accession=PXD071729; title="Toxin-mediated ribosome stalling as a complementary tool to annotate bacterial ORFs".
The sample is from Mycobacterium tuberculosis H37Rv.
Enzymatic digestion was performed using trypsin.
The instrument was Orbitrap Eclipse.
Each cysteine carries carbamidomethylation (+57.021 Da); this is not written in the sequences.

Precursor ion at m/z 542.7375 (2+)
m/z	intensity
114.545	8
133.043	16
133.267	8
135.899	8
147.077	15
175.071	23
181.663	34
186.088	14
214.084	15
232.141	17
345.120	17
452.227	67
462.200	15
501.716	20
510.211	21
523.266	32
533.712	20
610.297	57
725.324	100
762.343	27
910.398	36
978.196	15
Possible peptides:
* SSGQDSAGYGR, 99%
Chemical formula: C42H65N15O19
Calculated mass: 1083.4581 Da
Error: +2.1 ppm
Intensity explained: 64%
Bonds covered: 6 of 10
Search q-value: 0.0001
Protein's organism: Mycobacterium tuberculosis
Observed mass: 1083.460 Da
Residues the ladder does not order: G3-Q4, G8-Y9, G10-R11
Fragment assignments: 147.077 -> a2; 175.071 -> b2; 186.088 -> internal-GQ; 214.084 -> b3-H2O; 232.141 -> y2; 452.227 -> y4; 523.266 -> y5; 610.297 -> y6; 725.324 -> y7; 910.398 -> y9